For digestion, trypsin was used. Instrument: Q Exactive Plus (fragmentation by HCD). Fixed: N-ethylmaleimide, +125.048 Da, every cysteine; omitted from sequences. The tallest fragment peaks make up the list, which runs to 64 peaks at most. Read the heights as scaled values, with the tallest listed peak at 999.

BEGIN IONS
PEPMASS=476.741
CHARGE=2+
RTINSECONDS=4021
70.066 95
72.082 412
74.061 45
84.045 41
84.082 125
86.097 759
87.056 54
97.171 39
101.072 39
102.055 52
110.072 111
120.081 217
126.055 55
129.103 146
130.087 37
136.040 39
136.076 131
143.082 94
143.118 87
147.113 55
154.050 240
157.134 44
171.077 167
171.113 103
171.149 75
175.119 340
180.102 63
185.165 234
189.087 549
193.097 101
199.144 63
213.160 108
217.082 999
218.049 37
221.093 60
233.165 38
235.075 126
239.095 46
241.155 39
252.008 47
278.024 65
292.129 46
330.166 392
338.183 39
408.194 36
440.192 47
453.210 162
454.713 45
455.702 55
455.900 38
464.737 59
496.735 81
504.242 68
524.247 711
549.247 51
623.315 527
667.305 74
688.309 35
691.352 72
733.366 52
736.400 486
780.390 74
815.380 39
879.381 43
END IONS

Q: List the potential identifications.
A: SELVAYDR (99%)

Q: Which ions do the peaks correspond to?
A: 72.082 imm(V), 84.045 imm(E-H2O), 86.097 imm(L/I), 102.055 imm(E), 136.076 imm(Y), 143.118 int VA-CO, 171.113 int VA, 175.119 y(1), 185.165 int LV-CO, 189.087 a(2), 213.160 int LV, 217.082 b(2), 330.166 b(3), 453.210 y(3), 524.247 y(4), 623.315 y(5), 736.400 y(6)